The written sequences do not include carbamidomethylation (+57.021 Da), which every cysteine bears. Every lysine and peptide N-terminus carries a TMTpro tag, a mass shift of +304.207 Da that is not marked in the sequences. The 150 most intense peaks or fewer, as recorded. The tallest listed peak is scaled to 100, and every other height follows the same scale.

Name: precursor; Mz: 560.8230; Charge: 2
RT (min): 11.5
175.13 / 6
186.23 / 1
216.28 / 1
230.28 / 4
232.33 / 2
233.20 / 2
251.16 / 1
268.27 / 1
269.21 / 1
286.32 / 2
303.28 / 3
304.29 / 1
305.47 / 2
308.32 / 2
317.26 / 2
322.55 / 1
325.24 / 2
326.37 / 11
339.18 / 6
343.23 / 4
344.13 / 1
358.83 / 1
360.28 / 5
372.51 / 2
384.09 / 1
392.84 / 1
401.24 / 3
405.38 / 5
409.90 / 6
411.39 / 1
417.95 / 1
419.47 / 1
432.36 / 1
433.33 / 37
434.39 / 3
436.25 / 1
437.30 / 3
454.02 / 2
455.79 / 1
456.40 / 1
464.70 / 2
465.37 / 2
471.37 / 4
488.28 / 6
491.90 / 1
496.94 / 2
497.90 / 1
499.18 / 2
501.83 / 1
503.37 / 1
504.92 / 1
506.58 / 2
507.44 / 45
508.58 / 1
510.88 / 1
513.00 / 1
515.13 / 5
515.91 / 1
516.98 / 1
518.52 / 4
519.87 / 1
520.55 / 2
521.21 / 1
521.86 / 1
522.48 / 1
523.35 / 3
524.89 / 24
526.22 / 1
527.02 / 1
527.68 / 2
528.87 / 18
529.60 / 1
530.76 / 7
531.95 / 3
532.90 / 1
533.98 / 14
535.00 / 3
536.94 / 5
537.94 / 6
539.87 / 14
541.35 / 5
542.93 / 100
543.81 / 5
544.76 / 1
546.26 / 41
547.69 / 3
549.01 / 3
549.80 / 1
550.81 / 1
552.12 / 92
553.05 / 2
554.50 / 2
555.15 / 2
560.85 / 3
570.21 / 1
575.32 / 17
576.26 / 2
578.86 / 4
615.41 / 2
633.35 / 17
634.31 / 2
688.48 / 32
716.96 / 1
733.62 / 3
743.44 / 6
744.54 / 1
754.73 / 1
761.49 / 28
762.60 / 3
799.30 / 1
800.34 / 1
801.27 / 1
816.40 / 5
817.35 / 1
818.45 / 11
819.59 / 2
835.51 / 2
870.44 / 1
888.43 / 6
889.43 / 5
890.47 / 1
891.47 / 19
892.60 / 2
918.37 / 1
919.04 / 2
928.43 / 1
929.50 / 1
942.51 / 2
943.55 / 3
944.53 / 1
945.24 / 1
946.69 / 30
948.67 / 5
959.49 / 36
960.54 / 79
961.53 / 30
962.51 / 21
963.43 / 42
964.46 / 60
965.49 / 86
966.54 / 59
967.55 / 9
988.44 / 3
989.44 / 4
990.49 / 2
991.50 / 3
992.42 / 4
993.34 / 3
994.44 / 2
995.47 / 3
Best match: QISQGQR
Probability: 0.99
Formula: C40[13C]7H82N14[15N]2O15
Calculated mass: 1119.6321 Da
Error: -0.6 ppm
Matched intensity: 28%
Species: Homo sapiens
Observed mass: 1119.631 Da
Residues the ladder does not order: none
Identified fragments: 175.13 y1, 303.28 y2, 360.28 y3, 488.28 y4, 575.32 y5, 688.48 y6, 433.33 b1, 546.26 b2, 633.35 b3, 761.49 b4, 818.45 b5, 946.69 b6, 343.23 y3-17, 615.41 b3-18, 743.44 b4-18, 405.38 a1, 518.52 a2, 552.12 precursor-18^2+, 434.39 b1 13C, 576.26 y5 13C, 634.31 b3 13C, 744.54 b4-18 13C, 762.60 b4 13C, 819.59 b5 13C

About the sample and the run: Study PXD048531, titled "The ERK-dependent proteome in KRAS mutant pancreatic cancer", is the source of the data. Taxonomy: Homo sapiens. Conditions of this sample: material: cultured cells; health: pancreatic ductal adenocarcinoma (KRAS mutant); extract: total peptides (global proteome); multiplexed conditions: SCH772984 1 uM vs vehicle (DMSO), 1 h and 24 h; fraction: 15. Proteolysis was carried out with trypsin. Mass spectrometer Orbitrap Fusion Lumos, fragmentation CID. The fragment scans are low resolution (about ±0.5 m/z).